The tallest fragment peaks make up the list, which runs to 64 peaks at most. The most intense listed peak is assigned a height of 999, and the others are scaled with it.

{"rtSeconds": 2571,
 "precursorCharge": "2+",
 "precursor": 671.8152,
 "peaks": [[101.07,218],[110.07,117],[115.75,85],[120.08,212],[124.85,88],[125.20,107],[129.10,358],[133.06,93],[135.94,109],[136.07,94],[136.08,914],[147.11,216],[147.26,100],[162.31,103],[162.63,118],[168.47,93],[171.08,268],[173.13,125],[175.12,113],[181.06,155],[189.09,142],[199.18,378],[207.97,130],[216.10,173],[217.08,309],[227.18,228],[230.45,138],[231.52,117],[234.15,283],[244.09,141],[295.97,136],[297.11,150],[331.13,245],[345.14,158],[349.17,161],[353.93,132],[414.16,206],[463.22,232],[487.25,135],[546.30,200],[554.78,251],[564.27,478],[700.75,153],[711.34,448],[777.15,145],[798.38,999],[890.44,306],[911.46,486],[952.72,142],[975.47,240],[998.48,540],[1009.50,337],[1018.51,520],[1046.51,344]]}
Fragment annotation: 101.07 is Q immonium | 120.08 is F immonium | 129.10 is y1-H2O | 147.11 is y1 | 189.09 is a2 | 217.08 is b2 | 234.15 is y2 | 331.13 is internal DQS | 345.14 is b3 | 349.17 is y3 | 414.16 is b4-H2O | 463.22 is y4 | 554.78 is y10-H2O^2 | 564.27 is y5 | 711.34 is y6 | 798.38 is y7 | 911.46 is y8 | 998.48 is y9
Sequence: TDQSLSFTNDSK
Conf.: 99%
Also possible: none
Error: +8.2 ppm
Backbone bonds with an ion: 10 of 11

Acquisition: Digestion was done with trypsin. Instrument: Orbitrap Fusion Lumos; fragmentation: HCD.